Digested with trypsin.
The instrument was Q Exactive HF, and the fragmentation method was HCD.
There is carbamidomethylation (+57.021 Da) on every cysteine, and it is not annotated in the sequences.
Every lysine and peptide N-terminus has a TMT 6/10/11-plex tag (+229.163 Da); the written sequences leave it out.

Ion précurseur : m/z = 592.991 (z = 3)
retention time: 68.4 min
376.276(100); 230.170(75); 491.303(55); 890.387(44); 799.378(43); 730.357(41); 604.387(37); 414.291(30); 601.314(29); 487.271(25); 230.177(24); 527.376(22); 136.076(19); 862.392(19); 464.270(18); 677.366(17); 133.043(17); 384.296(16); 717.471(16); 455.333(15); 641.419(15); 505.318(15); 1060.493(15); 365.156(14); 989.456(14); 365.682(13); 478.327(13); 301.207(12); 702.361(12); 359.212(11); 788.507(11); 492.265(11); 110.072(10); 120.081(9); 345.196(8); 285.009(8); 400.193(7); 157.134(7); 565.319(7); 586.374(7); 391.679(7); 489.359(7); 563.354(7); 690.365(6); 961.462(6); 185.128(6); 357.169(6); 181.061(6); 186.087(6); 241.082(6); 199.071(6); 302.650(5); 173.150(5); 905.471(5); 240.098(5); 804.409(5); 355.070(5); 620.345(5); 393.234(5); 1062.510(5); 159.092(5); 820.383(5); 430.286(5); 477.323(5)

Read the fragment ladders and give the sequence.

Neutral precursor mass: 1775.951 Da, from m/z 592.991 at charge 3+.

y ions in order from the C-terminus, measured from water plus a proton (19.018):
y1 376.276: +357.258 = K(+229.16)
y2 491.303: +115.027 = D
y3 604.387: +113.084 = L/I
y4 717.471: +113.084 = L/I
y5 788.507: +71.036 = A
What is left from the last y ion to MH+: 988.45 = a gap (residues unknown)

b series | from N-terminus | start H+ (1.007):
b1 359.212: +358.205 = E with the terminal +229.16
b2 487.271: +128.059 = Q
b3 601.314: +114.043 = N
b4 730.357: +129.043 = E
b5 890.387: +160.030 = C(+57.02)
b6 989.456: +99.069 = V
b7 1060.493: +71.037 = A

EQNECVALLDK matches; calculated mass 1775.949 Da. The mass differences alone cannot distinguish L from I.

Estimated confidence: near certain
Fragment assignments: 133.043 imm(C(cam)) | 230.170 intact tag | 359.212 b1 | 376.276 y1 | 487.271 b2 | 491.303 y2 | 586.374 y3-18 | 601.314 b3 | 604.387 y3 | 702.361 a4 | 717.471 y4 | 730.357 b4 | 788.507 y5 | 862.392 a5 | 890.387 b5 | 961.462 a6 | 989.456 b6 | 1060.493 b7